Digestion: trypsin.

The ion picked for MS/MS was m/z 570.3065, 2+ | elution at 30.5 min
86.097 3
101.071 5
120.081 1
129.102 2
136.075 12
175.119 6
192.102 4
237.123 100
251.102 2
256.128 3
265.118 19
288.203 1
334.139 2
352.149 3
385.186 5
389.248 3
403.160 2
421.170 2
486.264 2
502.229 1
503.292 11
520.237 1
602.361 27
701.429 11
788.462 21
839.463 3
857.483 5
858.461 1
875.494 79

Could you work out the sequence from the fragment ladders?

From precursor m/z 570.3065 and charge 2+, the neutral mass comes to 1138.598 Da.

We read the y series from the C-terminus, starting from water plus a proton (19.018):
y1 175.119: +156.101 = R
y2 288.203: +113.084 = L/I
y3 389.248: +101.045 = T
y4 503.292: +114.044 = N
y5 602.361: +99.069 = V
y6 701.429: +99.068 = V
y7 788.462: +87.033 = S
y8 875.494: +87.032 = S
Spacing between the final y ion and MH+: 264.11 = maybe T + Y; order not shown

b-ion series, N-terminus onward, starting at 1.007 (a proton):
b2 265.118: +264.111 = maybe T + Y; order not shown
b3 352.149: +87.031 = S

Result: <gap 264.111>SSVVNTLR, incomplete where a mass is shown. Any L could be I.

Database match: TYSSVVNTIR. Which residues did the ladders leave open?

The gap of 264.111 is TY, calculated 264.111.
Calculated mass 1138.598 Da; observed 1138.598 Da.

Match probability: 0.99
Assignments: imm(L/I) (86.10); imm(Y) (136.08); y(1) (175.12); a(2) (237.12); internal-YS (251.10); b(2) (265.12); y(2) (288.20); b(3)-18 (334.14); b(3) (352.15); y(3) (389.25); b(4)-18 (421.17); y(4)-17 (486.26); y(4) (503.29); b(5)-18 (520.24); y(5) (602.36); y(6) (701.43); y(7) (788.46); y(8)-18 (857.48); y(8)-17 (858.46); y(8) (875.49)